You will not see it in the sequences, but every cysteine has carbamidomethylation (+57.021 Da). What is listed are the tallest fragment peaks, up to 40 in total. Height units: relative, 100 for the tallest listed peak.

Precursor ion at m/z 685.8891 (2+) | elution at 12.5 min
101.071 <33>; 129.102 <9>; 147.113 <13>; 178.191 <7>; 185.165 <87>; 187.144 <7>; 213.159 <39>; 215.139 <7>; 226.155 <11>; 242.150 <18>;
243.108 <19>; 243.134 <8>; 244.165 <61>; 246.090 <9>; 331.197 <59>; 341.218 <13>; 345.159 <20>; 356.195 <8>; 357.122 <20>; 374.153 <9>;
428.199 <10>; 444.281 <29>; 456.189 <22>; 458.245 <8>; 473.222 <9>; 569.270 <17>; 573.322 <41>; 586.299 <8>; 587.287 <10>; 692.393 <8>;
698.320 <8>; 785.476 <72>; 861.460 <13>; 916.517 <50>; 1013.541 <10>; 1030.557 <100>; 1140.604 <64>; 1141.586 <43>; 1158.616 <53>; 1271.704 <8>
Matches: {"VLQNMVLELSPK": "99%"}
Modifications: none
Molecular formula: C61H107N15O18S
Theoretical neutral mass: 1369.7639 Da
Explained intensity: 88%
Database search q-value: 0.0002
Observed mass: 1369.764 Da
Order not shown by the fragments: V6-L7
Assigned peaks: y9 at 1030.557, a2 at 185.165, y7 at 785.476, y10-H2O at 1140.604, y2 at 244.165, y3 at 331.197, y10 at 1158.616, y8 at 916.517, y10-NH3 at 1141.586, y5 at 573.322, b2 at 213.159, immonium Q at 101.071, y4 at 444.281, int(NMV) at 345.159, int(QN) at 243.108, int(LQ) at 242.150, b5-NH3 at 569.270, y1 at 147.113, b3 at 341.218, y2-H2O at 226.155, y9-NH3 at 1013.541, int(NM) at 246.090, y1-H2O at 129.102, int(NMVL) at 458.245, b5 at 586.299, int(LE) at 243.134, y11 at 1271.704, int(LQN) at 356.195, int(LE-CO) at 215.139

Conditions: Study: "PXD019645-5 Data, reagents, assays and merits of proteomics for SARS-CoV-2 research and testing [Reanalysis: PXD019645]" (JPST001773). The digesting enzyme was trypsin. The peptides were measured on Orbitrap Fusion Lumos.